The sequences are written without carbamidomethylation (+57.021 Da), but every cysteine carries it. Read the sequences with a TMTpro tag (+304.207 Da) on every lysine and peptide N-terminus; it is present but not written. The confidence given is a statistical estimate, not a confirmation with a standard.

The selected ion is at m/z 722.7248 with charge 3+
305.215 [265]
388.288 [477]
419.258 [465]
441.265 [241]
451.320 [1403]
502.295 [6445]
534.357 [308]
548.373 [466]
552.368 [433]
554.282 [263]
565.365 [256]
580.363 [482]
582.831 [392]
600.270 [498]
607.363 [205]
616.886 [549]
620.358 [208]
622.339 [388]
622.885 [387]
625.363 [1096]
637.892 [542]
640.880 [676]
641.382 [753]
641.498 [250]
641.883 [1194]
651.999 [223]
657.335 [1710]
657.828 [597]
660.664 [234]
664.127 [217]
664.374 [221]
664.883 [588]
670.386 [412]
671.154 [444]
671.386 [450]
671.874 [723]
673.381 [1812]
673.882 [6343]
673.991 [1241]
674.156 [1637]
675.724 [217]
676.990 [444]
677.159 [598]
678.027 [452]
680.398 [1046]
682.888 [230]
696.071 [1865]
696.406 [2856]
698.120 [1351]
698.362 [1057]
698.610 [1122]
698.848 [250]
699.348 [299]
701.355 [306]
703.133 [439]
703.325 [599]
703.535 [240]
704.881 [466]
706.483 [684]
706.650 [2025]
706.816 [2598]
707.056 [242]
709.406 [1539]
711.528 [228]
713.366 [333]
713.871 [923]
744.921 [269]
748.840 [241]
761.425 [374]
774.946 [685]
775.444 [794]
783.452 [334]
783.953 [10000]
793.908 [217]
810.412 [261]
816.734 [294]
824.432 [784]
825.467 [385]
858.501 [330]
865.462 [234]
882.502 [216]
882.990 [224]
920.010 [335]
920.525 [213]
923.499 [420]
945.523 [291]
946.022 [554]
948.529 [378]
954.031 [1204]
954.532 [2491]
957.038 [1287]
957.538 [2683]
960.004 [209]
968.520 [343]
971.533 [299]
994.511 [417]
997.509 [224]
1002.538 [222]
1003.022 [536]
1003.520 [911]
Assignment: NT[+79.9663]PNKVDEEK 99%
Elemental formula: C72[13C]21H156N17[15N]6O32P | Intensity explained: 32% | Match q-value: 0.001 | Protein match: Erythrocyte membrane protein pfemp3 (PF3D7_1133200, Q8II32) | Protein positions: 210-219 | Protein's organism: Plasmodium falciparum | Measured neutral mass: 2165.153 Da
Annotation: 451.32: y1; 580.36: y2; 709.41: y3; 824.43: y4; 923.50: y5; 783.95: y8++; 419.26: b1; 600.27: b2; 622.34: b5++; 671.87: b6++; 793.91: b8++; 774.95: y8-H2O++; 775.44: y8-NH3++; 825.47: y9-H3PO4++; 865.46: y9-H2O++; 502.30: b2-H3PO4; 622.89: b6-H3PO4++; 680.40: b7-H3PO4++; 744.92: b8-H3PO4++; 858.50: int PNKVD; 305.22: intact tag

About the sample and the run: Organism(s): Plasmodium falciparum 3D7. Recorded for this sample: strain: 3D7; material: schizonts; treatment: compound 2 for 2 h then washout for 15 min; extract: phosphopeptides (SMOAC TiO2 and Fe-NTA), high pH reversed-phase fraction; tmt mix: PKG-GFP control, pkg T695A and pkg T695E lines (rapamycin treated), 3 biological x 2 technical replicates; fraction: 4. Enzyme: trypsin. Peptides were fragmented with CID and the spectra were recorded on Orbitrap Eclipse.